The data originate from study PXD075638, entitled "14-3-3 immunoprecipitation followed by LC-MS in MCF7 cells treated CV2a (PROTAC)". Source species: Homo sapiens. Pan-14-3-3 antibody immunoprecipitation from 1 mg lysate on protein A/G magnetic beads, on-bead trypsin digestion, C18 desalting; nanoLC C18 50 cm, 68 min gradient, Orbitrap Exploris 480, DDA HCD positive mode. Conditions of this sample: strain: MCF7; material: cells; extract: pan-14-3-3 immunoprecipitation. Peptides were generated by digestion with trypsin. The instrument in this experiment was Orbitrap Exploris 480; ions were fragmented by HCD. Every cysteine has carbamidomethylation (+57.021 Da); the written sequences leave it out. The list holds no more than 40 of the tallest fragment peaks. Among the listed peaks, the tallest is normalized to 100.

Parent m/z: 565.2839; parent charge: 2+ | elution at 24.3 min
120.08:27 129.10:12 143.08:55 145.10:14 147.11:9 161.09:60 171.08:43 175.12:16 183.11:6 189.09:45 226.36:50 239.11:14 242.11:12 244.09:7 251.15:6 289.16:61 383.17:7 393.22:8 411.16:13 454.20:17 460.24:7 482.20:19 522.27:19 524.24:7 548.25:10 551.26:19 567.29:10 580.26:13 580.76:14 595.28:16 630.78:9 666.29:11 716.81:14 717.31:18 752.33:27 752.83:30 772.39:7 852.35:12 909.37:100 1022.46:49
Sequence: (pyro)-QVFGTHTTQK
Chance of being right: 90%
Could also be: none found
PTMs: cyclisation to pyroglutamate on the N-terminus
Chemical formula: C50H76N14O16
Share of listed intensity explained: 8%
Backbone bonds with an ion: 3 of 9
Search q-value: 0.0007
From protein: Kinesin-like protein KIF23 (KIF23, Q02241)
Precursor neutral mass: 1128.553 Da
Order not fixed by the main ion series: Q1-V2, G4-Q9
Matched peaks: 120.08 (imm F); 129.10 (y1-H2O); 147.11 (y1); 183.11 (a2); 460.24 (y8++); 772.39 (y7)